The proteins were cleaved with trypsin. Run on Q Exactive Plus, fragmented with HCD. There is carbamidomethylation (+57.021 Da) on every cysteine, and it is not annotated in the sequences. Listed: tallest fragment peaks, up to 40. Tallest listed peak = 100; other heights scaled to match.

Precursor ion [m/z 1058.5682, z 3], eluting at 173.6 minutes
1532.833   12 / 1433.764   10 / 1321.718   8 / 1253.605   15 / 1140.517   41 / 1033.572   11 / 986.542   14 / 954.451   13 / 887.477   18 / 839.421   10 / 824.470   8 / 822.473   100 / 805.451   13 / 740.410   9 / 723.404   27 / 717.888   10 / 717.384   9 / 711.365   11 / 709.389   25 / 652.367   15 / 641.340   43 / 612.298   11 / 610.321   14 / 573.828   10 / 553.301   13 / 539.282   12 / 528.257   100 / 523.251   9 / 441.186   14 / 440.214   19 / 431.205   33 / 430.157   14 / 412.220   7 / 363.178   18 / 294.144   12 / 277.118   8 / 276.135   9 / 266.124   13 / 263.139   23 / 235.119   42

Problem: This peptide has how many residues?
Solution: The peptide is 29 residues long.

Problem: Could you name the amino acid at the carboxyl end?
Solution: That is phenylalanine (F).

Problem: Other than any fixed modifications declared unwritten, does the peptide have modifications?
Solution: The answer is no.

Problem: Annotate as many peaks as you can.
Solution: 235.119 (int(PH)); 266.124 (int(HQ)); 276.135 (y2-18); 277.118 (y2-17); 294.144 (y2); 363.178 (int(PHQ)); 412.220 (int(PNLS)); 430.157 (int(QDAD)); 431.205 (y3); 440.214 (int(PENV)); 528.257 (y4); 539.282 (int(PENVV)); 553.301 (b5); 610.321 (int(PENVVA)); 612.298 (int(PNLSEA)); 641.340 (y5); 652.367 (b6); 723.404 (b7); 740.410 (y6); 805.451 (b8-17); 822.473 (b8); 887.477 (y7); 986.542 (y8); 1033.572 (b10); 1433.764 (b14); 1532.833 (b15)

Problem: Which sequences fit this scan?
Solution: LPENVVAVPNLSEAVQDADLLVFVIPHQF - firm

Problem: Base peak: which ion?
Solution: At m/z 822.473: b8, corresponding to the first 8 residues (LPENVVAV), charge 1+.

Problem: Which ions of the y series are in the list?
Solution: y2, y3, y4, y5, y6, y7 and y8.

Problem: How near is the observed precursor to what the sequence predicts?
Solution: m/z calculated: 1058.5676. Resulting error: +0.6 ppm.